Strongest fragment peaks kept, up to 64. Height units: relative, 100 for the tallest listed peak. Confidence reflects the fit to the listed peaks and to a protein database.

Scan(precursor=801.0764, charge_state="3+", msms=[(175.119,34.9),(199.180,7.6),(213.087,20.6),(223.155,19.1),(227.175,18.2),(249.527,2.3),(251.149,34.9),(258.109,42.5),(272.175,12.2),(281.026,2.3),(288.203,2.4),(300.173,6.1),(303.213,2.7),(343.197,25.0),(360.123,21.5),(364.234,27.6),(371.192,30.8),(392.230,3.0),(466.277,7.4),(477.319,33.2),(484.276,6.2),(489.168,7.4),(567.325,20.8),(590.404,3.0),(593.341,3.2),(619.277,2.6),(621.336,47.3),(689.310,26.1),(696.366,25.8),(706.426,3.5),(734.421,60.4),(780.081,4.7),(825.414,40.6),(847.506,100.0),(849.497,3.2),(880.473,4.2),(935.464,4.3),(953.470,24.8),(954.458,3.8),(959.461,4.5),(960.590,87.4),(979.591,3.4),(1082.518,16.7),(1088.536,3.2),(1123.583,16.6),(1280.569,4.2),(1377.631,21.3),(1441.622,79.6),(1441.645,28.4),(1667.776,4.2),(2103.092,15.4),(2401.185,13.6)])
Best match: AADIIHILIPDM(ox)EQEETYKR
Estimated confidence: 0.99
Modifications: oxidation on M12 | Formula: C105H169N27O35S | Theoretical neutral mass: 2400.1995 Da | Matched intensity: 85% | Bond coverage: 15 of 19 | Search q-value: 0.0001 | Order taken from the database: A1-D3, P10-M12
Peaks accounted for: y1+ at 175.12, int(II-CO) at 199.18, int(PD) at 213.09, int(IH-CO) at 223.16, int(II) at 227.18, int(IH) at 251.15, b3+ at 258.11, y2+ at 303.21, a4+ at 343.20, int(PDM(ox)) at 360.12, int(IIH) at 364.23, b4+ at 371.19, y3+ at 466.28, int(IIHI) at 477.32, b5+ at 484.28, int(PDM(ox)E) at 489.17, y4+ at 567.33, a6+ at 593.34, b6+ at 621.34, y5+ at 696.37, a7+ at 706.43, b7+ at 734.42, y6+ at 825.41, b8+ at 847.51, y7-H2O+ at 935.46, y7+ at 953.47, y15++ at 959.46, b9+ at 960.59, y8+ at 1082.52, y10-CH4SO+ at 1280.57, y11-CH4SO+ at 1377.63, y11+ at 1441.62, y13+ at 1667.78

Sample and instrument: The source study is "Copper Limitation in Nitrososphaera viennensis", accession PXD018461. The material is from Nitrososphaera viennensis EN76. The sample: strain: EN76; material: cells; treatment: copper limitation (TETA chelator); time: 13 days; extract: TRIzol protein extract. Peptides were generated by digestion with trypsin. MS/MS acquired on Q Exactive Plus. Fragment m/z values are singly charged equivalents where a charge could be assigned, and as recorded otherwise.